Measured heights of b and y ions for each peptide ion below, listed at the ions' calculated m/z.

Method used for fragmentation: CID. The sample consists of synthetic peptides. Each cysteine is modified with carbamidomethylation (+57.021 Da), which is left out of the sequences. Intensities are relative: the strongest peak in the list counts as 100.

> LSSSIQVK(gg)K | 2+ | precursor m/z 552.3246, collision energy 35
201.123 16 b2
288.155 2 b3
365.235 9 y5 2+
375.187 8 b4
389.251 35 y2
408.751 3 y6 2+
452.267 100 y7 2+
479.272 6 b8 2+
488.319 53 y3
495.783 72 y8 2+
616.330 84 b6
715.398 8 b7
729.462 24 y5
816.494 28 y6
903.526 46 y7
957.536 30 b8
990.558 7 y8

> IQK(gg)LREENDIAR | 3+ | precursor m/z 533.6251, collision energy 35
242.150 5 b2
359.240 4 y3
377.240 2 b5 2+
474.267 1 y4
484.288 7 b3
501.752 11 y8 2+
506.283 2 b7 2+
558.294 23 y9 2+
588.310 2 y5
597.372 1 b4
620.818 4 b9 2+
679.363 100 y10 2+
743.392 21 y11 2+
846.395 1 y7

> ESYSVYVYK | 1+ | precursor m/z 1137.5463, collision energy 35
380.145 7 b3
409.245 22 y3
467.177 3 b4
566.246 10 b5
572.308 100 y4
671.376 18 y5
729.309 27 b6
758.408 25 y6
828.377 22 b7
921.472 27 y7
991.441 12 b8
1008.504 24 y8

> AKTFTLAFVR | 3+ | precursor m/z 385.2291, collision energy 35
175.119 10 y1
200.139 4 b2
211.132 16 y3 2+
246.650 49 y4 2+
274.187 25 y2
275.155 11 b5 2+
303.192 23 y5 2+
331.697 40 b6 2+
353.716 16 y6 2+
367.216 75 b7 2+
421.256 100 y3
427.250 3 y7 2+
440.750 9 b8 2+
448.255 2 b4
477.774 2 y8 2+
490.284 1 b9 2+
492.293 91 y4
541.821 1 y9 2+
549.303 25 b5
605.377 11 y5
662.387 27 b6
733.424 7 b7

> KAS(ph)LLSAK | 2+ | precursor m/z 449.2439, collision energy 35
147.113 35 y1
200.139 61 b2
209.637 2 y4 2+
218.150 28 y2
240.615 6 b4 2+
266.179 4 y5 2+
297.157 3 b5 2+
305.182 100 y3
340.673 10 b6 2+
349.678 10 y6 2+
367.138 27 b3
376.191 13 b7 2+
385.196 28 y7 2+
418.266 84 y4
480.222 14 b4
531.350 93 y5
593.306 37 b5
680.338 20 b6
698.348 69 y6
751.375 45 b7
769.386 71 y7

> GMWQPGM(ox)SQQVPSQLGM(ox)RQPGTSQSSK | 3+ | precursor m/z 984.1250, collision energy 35
375.149 2 b3
503.207 2 b4
640.307 2 y12 2+
696.849 1 y13 2+
791.389 3 y8
804.317 2 b7
852.920 29 y16 2+
891.349 1 b8
902.455 4 y17 2+
966.484 8 y18 2+
1030.513 2 y19 2+
1074.029 5 y20 2+
1080.493 2 b19 2+
1147.466 2 b10
1176.057 4 y22 2+
1224.584 100 y23 2+
1246.534 5 b11
1288.613 3 y24 2+

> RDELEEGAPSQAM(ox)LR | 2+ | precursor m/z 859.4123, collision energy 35
643.305 40 b5
772.347 80 b6
818.419 100 y7
829.369 60 b7
900.406 60 b8
946.477 40 y9
1075.520 20 y10

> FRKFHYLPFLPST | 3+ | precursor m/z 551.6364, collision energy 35
304.150 16 y3
496.777 2 b7 2+
618.837 3 b9 2+
675.366 100 y11 2+
767.422 9 b12 2+

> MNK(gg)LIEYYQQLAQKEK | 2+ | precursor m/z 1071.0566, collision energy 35
404.250 7 y3
488.229 11 b3
532.309 8 y4
568.309 1 y9 2+
585.287 3 b8 2+
601.313 16 b4
603.346 23 y5
713.345 2 b10 2+
714.397 24 b5
716.430 15 y6
769.887 1 b11 2+
770.904 1 y12 2+
827.446 15 y13 2+
843.439 16 b6
844.489 14 y7
869.435 2 b13 2+
933.483 2 b14 2+
948.515 35 y14 2+
972.547 21 y8
998.004 17 b15 2+
1005.536 14 y15 2+
1006.503 22 b7
1135.611 49 y9
1169.566 14 b8
1297.625 9 b9
1298.674 66 y10
1425.683 8 b10
1427.717 100 y11
1538.767 16 b11
1540.801 54 y12
1609.804 12 b12
1653.885 24 y13
1737.863 10 b13
1865.958 2 b14